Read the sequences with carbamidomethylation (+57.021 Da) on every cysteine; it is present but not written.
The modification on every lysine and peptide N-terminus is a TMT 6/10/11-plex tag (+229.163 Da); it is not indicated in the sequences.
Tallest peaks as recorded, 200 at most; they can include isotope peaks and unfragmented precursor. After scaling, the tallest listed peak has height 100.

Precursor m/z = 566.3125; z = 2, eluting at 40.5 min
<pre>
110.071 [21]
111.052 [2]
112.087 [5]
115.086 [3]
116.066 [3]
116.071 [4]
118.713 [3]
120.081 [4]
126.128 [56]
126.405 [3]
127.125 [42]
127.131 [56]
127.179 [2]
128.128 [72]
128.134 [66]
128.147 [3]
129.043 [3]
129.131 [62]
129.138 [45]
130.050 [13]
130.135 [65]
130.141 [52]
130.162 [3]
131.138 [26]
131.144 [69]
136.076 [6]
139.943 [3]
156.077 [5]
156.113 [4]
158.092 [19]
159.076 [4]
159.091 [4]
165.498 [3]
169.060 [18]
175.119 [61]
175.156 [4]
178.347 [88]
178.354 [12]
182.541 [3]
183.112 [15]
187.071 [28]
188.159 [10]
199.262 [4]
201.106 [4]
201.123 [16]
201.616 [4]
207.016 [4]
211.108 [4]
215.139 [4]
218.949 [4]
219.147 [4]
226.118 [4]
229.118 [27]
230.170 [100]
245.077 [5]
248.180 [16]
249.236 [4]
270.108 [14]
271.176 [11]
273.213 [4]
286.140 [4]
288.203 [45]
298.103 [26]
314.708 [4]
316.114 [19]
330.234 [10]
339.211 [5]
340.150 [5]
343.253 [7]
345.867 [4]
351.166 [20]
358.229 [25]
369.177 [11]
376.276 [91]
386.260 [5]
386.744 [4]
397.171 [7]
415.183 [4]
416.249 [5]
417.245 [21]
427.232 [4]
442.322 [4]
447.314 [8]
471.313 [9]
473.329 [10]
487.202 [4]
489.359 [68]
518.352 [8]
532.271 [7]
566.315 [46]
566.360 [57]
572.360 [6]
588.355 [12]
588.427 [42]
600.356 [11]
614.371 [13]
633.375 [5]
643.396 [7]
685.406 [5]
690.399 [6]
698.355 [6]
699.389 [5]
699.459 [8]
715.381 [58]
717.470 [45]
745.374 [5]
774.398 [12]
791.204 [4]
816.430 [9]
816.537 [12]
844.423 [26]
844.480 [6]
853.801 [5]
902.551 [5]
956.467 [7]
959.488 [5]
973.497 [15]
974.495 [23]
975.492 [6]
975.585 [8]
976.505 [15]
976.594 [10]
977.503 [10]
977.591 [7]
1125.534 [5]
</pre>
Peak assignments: 175.12 = y1, 288.20 = y2, 417.25 = y3, 532.27 = y4, 774.40 = y6, 358.23 = b1, 471.31 = b2, 600.36 = b3, 715.38 = b4, 844.42 = b5, 158.09 = y1-NH3, 271.18 = y2-NH3, 698.36 = b4-NH3, 330.23 = a1, 572.36 = a3, 816.43 = a5, 566.32 = precursor++, 487.20 = internal LEDE, 112.09 = immonium R-NH3, 230.17 = intact tag, 126.13 = tag reporter, 127.13 = tag reporter, 127.13 = tag reporter, 128.13 = tag reporter, 128.13 = tag reporter, 129.13 = tag reporter, 129.14 = tag reporter, 130.14 = tag reporter, 130.14 = tag reporter, 131.14 = tag reporter, 131.14 = tag reporter
Rank 1: QLEDELR
Confidence in the match: very high
Modifications: only the fixed ones
Calculated mass: 1130.6134 Da
Precursor mass error: -2.6 ppm
Matched intensity: 51%
Backbone bonds with an ion: 6 of 6
Precursor neutral mass: 1130.610 Da

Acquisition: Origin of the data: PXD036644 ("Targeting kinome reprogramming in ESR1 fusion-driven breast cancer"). Species listed for the study: Homo sapiens and Mus musculus. Conditions of this sample: material: patient-derived xenograft tumor; clinical group: ER-positive breast cancer; fraction: 05. The proteins were cleaved with trypsin. MS2 spectra: HCD, acquired on LTQ Orbitrap.